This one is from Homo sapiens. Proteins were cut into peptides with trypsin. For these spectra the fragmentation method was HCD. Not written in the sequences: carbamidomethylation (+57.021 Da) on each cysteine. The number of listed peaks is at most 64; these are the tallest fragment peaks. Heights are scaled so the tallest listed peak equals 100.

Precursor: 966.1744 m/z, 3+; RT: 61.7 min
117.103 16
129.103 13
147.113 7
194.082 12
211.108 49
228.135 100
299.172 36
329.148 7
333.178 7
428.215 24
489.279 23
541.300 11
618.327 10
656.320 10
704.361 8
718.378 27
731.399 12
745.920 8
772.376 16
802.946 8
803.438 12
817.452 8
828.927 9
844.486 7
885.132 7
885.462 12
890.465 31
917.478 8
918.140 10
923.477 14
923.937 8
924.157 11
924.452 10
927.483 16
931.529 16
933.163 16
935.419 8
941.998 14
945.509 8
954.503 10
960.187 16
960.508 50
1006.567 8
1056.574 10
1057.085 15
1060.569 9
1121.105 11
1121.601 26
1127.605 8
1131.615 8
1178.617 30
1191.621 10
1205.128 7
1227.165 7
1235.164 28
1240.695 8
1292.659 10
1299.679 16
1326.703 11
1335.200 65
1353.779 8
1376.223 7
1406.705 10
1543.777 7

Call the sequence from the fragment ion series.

Converting the precursor at m/z 966.1744 (3+) to neutral mass gives 2895.501 Da.

y series, read from the C-terminus, beginning at water plus a proton (19.018):
y1 147.113: +128.095 = K
y(n) 333.178: +186.065 = a gap that could be W, or A + D, or E + G
y(n) 489.279: +156.101 = R
y(n) 618.327: +129.048 = E
y(n) 731.399: +113.072 = L/I
y(n) 844.486: +113.087 = L/I
y(n) 931.529: +87.043 = S
y(n) 1060.569: +129.040 = E
y(n) 1191.621: +131.052 = M
y(n) 1292.659: +101.038 = T
y(n) 1406.705: +114.046 = N
y(n) 1543.777: +137.072 = H
Final y -> MH+: 1352.73 = residues left unassigned

Start at 1.007 (a proton) and follow the b series from the N-terminus:
b2 228.135: +227.128 = a gap that could be A + R, or L/I + N, or Q + V
b3 299.172: +71.037 = A
b4 428.215: +129.043 = E
b5 541.300: +113.085 = L/I
b6 656.320: +115.020 = D
b(n) 1127.605: +471.285 = residues left unassigned
b(n) 1240.695: +113.090 = L/I
b(n) 1353.779: +113.084 = L/I

Reading, N- to C-terminus: [gap 227.128]AELD[gap 471.285]LLHNTMESLLER[gap 186.065]K (unresolved stretches are given as masses). L = Leu or Ile.

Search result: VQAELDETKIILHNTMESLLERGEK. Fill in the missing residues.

Gap 227.128 -> VQ (227.127)
Gap 471.285 -> ETKI (471.269)
Gap 186.065 -> GE (186.064)
The whole peptide comes to 2895.501 Da, against 2895.501 measured.

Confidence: 99%
Assignments: y1-18 (129.103) | y1 (147.113) | b2-17 (211.108) | b2 (228.135) | b3 (299.172) | int QAE (329.148) | y3 (333.178) | b4 (428.215) | y4 (489.279) | b5 (541.300) | y5 (618.327) | b6 (656.320) | y6 (731.399) | b13^2+ (745.920) | y13^2+ (772.376) | b14^2+ (802.946) | y14^2+ (828.927) | y7 (844.486) | y15^2+ (885.462) | y23^3+ (890.465) | y8 (931.529) | y16^2+ (941.998) | p-18^3+ (960.187) | p-17^3+ (960.508) | y18^2+ (1056.574) | y18^2+ 13C (1057.085) | y9 (1060.569) | y19^2+ (1121.105) | y19^2+ 13C (1121.601) | b10 (1127.605) | y20^2+ (1178.617) | y10 (1191.621) | y21^2+ (1235.164) | b11 (1240.695) | y11 (1292.659) | y22^2+ (1299.679) | y23-17^2+ (1326.703) | y23^2+ (1335.200) | b12 (1353.779) | y12 (1406.705) | y13 (1543.777)